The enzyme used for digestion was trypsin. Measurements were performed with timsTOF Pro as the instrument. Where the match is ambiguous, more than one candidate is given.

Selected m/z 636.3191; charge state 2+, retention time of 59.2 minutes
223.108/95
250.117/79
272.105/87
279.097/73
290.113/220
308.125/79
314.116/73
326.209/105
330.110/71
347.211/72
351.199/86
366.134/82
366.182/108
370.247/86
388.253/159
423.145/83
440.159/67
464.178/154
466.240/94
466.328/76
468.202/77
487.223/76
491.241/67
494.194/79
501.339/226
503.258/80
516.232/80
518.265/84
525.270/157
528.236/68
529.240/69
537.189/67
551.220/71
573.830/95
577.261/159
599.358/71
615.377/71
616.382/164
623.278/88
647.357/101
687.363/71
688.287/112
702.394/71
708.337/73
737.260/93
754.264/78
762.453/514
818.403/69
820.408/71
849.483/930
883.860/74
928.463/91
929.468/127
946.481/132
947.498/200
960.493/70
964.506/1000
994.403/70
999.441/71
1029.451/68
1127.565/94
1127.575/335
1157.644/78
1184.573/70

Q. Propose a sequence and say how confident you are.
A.
* GSYDSFNIQLK [0.99]

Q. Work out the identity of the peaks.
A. 279.097 [YD internal]; 290.113 [b3-H2O]; 308.125 [b3]; 370.247 [y3-H2O]; 388.253 [y3]; 423.145 [b4]; 464.178 [DSFN internal]; 501.339 [y4]; 503.258 [FNIQ internal]; 615.377 [y5]; 754.264 [b7-NH3]; 762.453 [y6]; 849.483 [y7]; 946.481 [y8-H2O]; 947.498 [y8-NH3]; 964.506 [y8]; 1127.575 [y9]

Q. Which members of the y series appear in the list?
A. y3, y4, y5, y6, y7, y8 and y9.

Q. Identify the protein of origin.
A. VWFD domain-containing protein (A0A8D0CRB5, Sander lucioperca), residues 51 to 61; it is shared, with other genes numbering 3.

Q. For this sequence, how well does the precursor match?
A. Taking 636.3170 as the calculated m/z, the error equals +3.4 ppm.

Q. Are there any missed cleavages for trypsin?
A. Zero missed sites.